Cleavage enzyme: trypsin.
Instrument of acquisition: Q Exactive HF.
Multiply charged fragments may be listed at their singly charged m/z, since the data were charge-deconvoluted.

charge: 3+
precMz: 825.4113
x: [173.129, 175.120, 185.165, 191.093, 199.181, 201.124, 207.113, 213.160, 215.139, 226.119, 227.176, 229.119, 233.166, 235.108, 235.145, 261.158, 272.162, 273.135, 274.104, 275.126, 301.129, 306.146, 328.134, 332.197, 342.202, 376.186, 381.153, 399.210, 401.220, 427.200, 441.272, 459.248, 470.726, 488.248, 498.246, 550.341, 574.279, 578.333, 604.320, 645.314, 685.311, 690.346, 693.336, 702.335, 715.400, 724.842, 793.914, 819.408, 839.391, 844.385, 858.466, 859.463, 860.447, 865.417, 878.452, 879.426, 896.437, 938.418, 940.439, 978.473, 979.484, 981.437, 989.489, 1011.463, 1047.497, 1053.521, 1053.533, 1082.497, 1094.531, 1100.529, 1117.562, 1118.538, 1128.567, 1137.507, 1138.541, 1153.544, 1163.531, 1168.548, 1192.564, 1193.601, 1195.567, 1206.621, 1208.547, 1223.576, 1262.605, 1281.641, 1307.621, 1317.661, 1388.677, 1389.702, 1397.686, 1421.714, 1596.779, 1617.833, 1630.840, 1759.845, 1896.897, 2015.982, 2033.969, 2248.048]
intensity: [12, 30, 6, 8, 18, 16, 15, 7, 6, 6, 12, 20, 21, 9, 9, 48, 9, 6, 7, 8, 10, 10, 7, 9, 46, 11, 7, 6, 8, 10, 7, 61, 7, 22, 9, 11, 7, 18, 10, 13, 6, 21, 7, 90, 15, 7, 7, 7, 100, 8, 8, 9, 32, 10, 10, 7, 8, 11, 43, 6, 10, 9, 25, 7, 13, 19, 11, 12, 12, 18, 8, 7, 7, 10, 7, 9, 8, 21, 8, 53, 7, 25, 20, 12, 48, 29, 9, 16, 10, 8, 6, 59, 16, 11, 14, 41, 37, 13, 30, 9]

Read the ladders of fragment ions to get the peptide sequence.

The uncharged mass of the precursor at m/z 825.4113 (3+) is 2473.212 Da.

Here is the y series, read from the C-terminus and starting from water plus a proton (19.018):
y1 175.120: +156.102 = R
y3 459.248: +284.128 = possibly F + H
y4 574.279: +115.031 = D
y5 645.314: +71.035 = A
y6 702.335: +57.021 = G
y7 839.391: +137.056 = H
y8 940.439: +101.048 = T
y9 1053.521: +113.082 = L/I
y10 1168.548: +115.027 = D
y11 1281.641: +113.093 = L/I
y? 1596.779: +315.138 = possibly E + W
y? 1759.845: +163.066 = Y
y? 1896.897: +137.052 = H
y? 2033.969: +137.072 = H
y? 2248.048: +214.079 = possibly D + V
How far from the last y ion to MH+? 226.17 = maybe L/I + L/I

We read the b series from the N-terminus, starting from a proton (1.007):
b2 227.176: +226.169 = maybe L/I + L/I
b3 342.202: +115.026 = D
b4 441.272: +99.070 = V
b5 578.333: +137.061 = H
b6 715.400: +137.067 = H
b7 878.452: +163.052 = Y
b? 1193.601: +315.149 = an unassigned stretch
b? 1421.714: +228.113 = possibly D + L/I, or E + V, or M + P
b? 2015.982: +594.268 = an unassigned stretch
Going from the last b ion to the whole peptide (MH+ minus water): 440.23 = an unassigned stretch

These steps get as far as (226.169 Da)DVHHY(315.149 Da)LDLTHGAD(284.128 Da)R, leaving the gaps open. L is written for L/I.

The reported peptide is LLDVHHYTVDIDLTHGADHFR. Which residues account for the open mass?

LL accounts for the 226.169 gap (calc. 226.168).
TVD accounts for the 315.149 gap (calc. 315.143).
HF accounts for the 284.128 gap (calc. 284.127).
The whole peptide comes to 2473.214 Da, against 2473.212 measured.

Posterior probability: 99%
Labelled peaks: 839.39 [y7], 702.34 [y6], 459.25 [y3], 1421.71 [b12], 1193.60 [b10], 342.20 [b3], 940.44 [y8], 1759.85 [y15], 1896.90 [y16], 860.45 [b7-H2O], 175.12 [y1], 2033.97 [y17], 1281.64 [y11], 1168.55 [y10], 229.12 [internal LD], 1053.52 [y9], 199.18 [a2], 578.33 [b5], 1596.78 [y14], 201.12 [internal TV], 715.40 [b6], 2015.98 [b18], 645.31 [y5], 227.18 [b2], 173.13 [internal TV-CO], 1617.83 [b14-H2O], 878.45 [b7], 301.13 [internal HY], 2248.05 [y19], 275.13 [internal HH], 574.28 [y4], 441.27 [b4], 381.15 [internal HGAD], 819.41 [precursor-H2O(3+)], 470.73 [y8(2+)], 273.14 [internal HY-CO], 685.31 [y6-NH3], 215.14 [internal LT]